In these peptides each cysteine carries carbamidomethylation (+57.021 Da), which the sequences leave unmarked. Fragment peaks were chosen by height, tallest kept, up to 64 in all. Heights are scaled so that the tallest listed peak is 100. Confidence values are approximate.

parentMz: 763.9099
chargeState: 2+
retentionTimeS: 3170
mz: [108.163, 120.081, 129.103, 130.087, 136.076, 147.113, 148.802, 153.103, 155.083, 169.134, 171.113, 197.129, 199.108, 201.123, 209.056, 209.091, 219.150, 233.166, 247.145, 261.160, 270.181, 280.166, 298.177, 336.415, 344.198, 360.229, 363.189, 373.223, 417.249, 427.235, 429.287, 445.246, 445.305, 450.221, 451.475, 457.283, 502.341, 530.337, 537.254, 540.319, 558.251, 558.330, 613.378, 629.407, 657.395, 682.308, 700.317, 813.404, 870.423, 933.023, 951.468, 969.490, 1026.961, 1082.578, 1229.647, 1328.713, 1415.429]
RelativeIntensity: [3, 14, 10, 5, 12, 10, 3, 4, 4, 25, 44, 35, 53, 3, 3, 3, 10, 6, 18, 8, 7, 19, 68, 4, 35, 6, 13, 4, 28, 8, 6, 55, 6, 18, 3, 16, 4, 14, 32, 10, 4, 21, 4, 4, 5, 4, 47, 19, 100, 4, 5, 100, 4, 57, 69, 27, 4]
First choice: TPVFIVGIYSSSEK (99%)
Modified residues: none
Formula: C71H111N15O22
Bonds covered: 11 of 13
From protein: Large ribosomal subunit protein mL44 (FUG_LOCUS511907, A0A2H3HRB0)
Precursor neutral mass: 1525.805 Da
Assignments:
  969.49 y9
  870.42 y8
  1229.65 y11
  298.18 b3
  1082.58 y10
  445.25 b4
  199.11 b2
  700.32 y6
  171.11 a2
  344.20 int(PVF)
  197.13 int(PV)
  537.25 y5
  417.25 a4
  1328.71 y12
  169.13 int(PV-CO)
  558.33 b5
  813.40 y7
  280.17 b3-H2O
  450.22 y4
  247.15 int(VF)
  457.28 int(PVFI)
  120.08 imm(F)
  530.34 a5
  363.19 y3
  136.08 imm(Y)
  219.15 int(VF-CO)
  147.11 y1
  129.10 y1-H2O
  540.32 b5-H2O
  261.16 int(FI)
  427.24 b4-H2O
  270.18 a3
  233.17 int(FI-CO)
  360.23 int(VFI)
  657.40 b6
  130.09 y1-NH3
  682.31 y6-H2O
  629.41 a6

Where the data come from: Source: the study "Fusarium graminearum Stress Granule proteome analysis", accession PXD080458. The biological material was derived from Fusarium graminearum. Sample details: extract: stress granule-enriched fraction. Proteins were subjected to digestion with trypsin. The mass spectrometer used for acquisition was Q Exactive.